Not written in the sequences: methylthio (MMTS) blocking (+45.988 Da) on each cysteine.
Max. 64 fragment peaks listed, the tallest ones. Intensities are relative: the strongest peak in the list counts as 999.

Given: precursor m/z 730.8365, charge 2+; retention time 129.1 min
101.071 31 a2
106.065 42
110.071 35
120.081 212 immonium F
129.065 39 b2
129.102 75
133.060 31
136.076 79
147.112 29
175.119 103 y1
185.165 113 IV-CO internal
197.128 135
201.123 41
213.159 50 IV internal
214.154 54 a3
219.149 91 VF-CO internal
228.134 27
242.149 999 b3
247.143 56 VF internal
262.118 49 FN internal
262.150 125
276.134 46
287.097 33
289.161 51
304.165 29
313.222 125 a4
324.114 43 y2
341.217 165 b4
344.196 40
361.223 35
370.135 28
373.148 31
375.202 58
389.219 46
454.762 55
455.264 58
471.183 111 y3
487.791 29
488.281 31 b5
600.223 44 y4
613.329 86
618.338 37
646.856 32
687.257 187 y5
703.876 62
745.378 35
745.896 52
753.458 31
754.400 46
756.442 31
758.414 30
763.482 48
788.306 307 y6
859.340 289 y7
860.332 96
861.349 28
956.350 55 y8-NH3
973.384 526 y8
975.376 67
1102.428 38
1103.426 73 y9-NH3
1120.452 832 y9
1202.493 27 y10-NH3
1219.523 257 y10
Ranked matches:
1. GAIVFNATSEFCR [very strong, 99%]
PTMs: only the fixed ones | Elemental formula: C63H97N17O19S2 | Cleavages seen: 11 of 12 | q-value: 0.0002 | Organism: Homo sapiens | Stretches of unproven order: G1-A2

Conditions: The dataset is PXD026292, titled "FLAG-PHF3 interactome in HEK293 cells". Organism(s): Homo sapiens. Proteolysis: trypsin. Recorded with HCD fragmentation (instrument: Q Exactive).